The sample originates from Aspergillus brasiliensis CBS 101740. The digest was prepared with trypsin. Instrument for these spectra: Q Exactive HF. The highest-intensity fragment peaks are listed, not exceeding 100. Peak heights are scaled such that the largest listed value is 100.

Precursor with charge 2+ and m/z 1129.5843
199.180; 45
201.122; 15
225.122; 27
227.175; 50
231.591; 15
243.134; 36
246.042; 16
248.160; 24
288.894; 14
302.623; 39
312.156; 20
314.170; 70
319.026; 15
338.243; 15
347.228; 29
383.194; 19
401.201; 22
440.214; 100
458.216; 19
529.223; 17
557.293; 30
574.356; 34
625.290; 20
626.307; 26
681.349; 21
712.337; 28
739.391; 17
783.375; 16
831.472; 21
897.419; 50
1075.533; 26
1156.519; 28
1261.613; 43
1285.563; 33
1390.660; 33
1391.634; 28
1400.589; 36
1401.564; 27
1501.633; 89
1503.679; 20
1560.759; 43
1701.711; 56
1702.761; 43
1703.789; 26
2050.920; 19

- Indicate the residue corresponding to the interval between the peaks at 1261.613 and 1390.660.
  Measured gap 129.047 versus residue mass 129.043: a match to glutamate (E).

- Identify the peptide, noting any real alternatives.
  ILIDNEGLEWDEAWNIVTK [0.90]

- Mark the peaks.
  199.180 → a2
227.175 → b2
248.160 → y2
347.228 → y3
574.356 → y5
681.349 → b6-NH3
831.472 → y7
1075.533 → y9
1261.613 → y10
1390.660 → y11
1560.759 → y13

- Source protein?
  Alpha-1,4 glucan phosphorylase (ASPBRDRAFT_671154, A0A1L9UPZ3), residues 397 to 415.